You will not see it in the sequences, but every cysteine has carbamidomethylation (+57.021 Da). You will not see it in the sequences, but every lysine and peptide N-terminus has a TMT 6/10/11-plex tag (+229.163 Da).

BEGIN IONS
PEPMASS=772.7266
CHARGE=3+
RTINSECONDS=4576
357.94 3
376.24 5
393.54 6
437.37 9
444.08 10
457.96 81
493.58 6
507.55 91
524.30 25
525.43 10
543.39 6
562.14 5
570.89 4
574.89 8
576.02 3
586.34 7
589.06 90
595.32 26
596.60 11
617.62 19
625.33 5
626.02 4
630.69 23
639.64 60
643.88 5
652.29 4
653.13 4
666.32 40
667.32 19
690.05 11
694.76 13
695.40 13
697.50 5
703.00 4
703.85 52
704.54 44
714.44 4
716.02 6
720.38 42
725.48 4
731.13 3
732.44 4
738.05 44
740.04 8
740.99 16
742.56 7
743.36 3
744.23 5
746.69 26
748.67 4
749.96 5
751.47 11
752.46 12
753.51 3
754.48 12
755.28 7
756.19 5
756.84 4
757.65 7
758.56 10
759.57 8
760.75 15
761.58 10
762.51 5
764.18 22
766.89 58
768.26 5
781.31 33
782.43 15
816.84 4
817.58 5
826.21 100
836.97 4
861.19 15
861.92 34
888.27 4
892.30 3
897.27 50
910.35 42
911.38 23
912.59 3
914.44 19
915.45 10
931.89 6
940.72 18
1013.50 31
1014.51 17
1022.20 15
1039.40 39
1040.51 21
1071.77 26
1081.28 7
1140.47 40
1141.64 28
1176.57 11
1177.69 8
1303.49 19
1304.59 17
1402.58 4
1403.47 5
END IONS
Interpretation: RGAISAEVYTEEDAASYVR
Estimated confidence: confident, 99%
Mods: only the fixed ones | Molecular formula: C97[13C]4H159N26[15N]O35 | Monoisotopic mass: 2315.1596 Da | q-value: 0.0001 | Source protein: cAMP-dependent protein kinase type I-alpha regulatory subunit (Prkar1a, Q9DBC7) | Organism: Mus musculus | Residues whose order the peaks leave open: R1-S5, A6-E7
Identified fragments: 457.96 b7^2+, 507.55 b8^2+, 524.30 y4, 525.43 y4 iso1, 570.89 y10^2+, 589.06 b9^2+, 595.32 y5, 639.64 b10^2+, 652.29 y11^2+, 666.32 y6, 667.32 y6 iso1, 703.85 b11^2+, 714.44 b5, 781.31 y7, 782.43 y7 iso1, 826.21 b13^2+, 861.92 b14^2+, 897.27 b15^2+, 910.35 y8, 911.38 y8 iso1, 914.44 b7, 915.45 b7 iso1, 940.72 b16^2+, 1013.50 b8, 1014.51 b8 iso1, 1022.20 b17^2+, 1039.40 y9, 1040.51 y9 iso1, 1071.77 b18^2+, 1140.47 y10, 1141.64 y10 iso1, 1176.57 b9, 1177.69 b9 iso1, 1303.49 y11, 1304.59 y11 iso1, 1402.58 y12

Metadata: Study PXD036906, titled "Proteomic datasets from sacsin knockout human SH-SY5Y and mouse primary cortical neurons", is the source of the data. Sample species: Mus musculus. Digestion of the proteins employed trypsin. Fragmentation = CID. Fragment masses are of low resolution, good to about 0.5 m/z.